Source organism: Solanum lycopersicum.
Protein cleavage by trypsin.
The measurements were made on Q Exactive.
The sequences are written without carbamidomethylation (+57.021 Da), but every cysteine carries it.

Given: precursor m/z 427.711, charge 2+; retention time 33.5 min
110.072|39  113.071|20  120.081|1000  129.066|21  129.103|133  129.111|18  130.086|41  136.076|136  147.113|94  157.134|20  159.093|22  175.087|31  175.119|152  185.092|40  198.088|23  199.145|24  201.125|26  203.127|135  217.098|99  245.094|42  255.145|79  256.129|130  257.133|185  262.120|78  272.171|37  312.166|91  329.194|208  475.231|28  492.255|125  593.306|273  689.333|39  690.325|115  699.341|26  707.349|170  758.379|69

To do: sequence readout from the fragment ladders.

Precursor: m/z 427.711; charge: 2+; neutral mass: 853.407 Da.

y ions read from the C-terminal end; the starting point is water plus a proton (19.018):
y1 175.119: +156.101 = R
y2 272.171: +97.052 = P
y3 329.194: +57.023 = G
y4 492.255: +163.061 = Y
y5 593.306: +101.051 = T
y6 707.349: +114.043 = N
From the final y ion to the full peptide (MH+): 147.07 = F

The matched peptide is FNTYGPR, calculated mass 853.408 Da.

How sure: very strong, 99%
Peak annotations:
175.119  y1
272.171  y2
329.194  y3
492.255  y4
593.306  y5
707.349  y6
262.120  b2
255.145  y2-NH3
312.166  y3-NH3
475.231  y4-NH3
689.333  y6-H2O
690.325  y6-NH3
245.094  b2-NH3
120.081  imm(F)
136.076  imm(Y)